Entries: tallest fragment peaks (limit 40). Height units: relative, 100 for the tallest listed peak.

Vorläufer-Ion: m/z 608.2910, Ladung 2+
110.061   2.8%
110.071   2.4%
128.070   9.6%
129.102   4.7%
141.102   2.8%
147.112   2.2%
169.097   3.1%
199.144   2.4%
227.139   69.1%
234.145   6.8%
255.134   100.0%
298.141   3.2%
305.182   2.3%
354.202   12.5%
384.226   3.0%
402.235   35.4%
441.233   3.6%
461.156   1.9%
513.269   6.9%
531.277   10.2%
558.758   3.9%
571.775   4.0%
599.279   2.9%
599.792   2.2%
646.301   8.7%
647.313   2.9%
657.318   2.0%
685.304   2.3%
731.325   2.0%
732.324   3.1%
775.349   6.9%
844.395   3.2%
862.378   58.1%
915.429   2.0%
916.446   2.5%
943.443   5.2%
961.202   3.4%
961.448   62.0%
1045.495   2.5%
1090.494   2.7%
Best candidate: [+26.0157]-VEVSEDEPASK, probability 0.85; or anything else, probability 0.15
Modified residues: an acetaldehyde adduct on the N-terminus
Precursor mass error: +0.6 ppm
Matched intensity: 88%
Backbone bonds with an ion: 10 of 10
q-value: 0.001
From protein: Surfeit locus protein 6 (SURF6, O75683)
Position in protein: 203-213
Interpreted peaks:
147.112: y_1
234.145: y_2
305.182: y_3
402.235: y_4
531.277: y_5
646.301: y_6
775.349: y_7
862.378: y_8
961.448: y_9
1090.494: y_10
255.134: b_2
354.202: b_3
441.233: b_4
685.304: b_6
129.102: y_1-H2O
384.226: y_4-H2O
513.269: y_5-H2O
943.443: y_9-H2O
227.139: a_2
141.102: PA-CO internal
169.097: PA internal
298.141: EPA internal

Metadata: Sample species: Homo sapiens. Experimental condition: material: cell lysate affinity pull-down. Proteolysis was carried out with trypsin. Which instrument and fragmentation? Q Exactive Plus and HCD.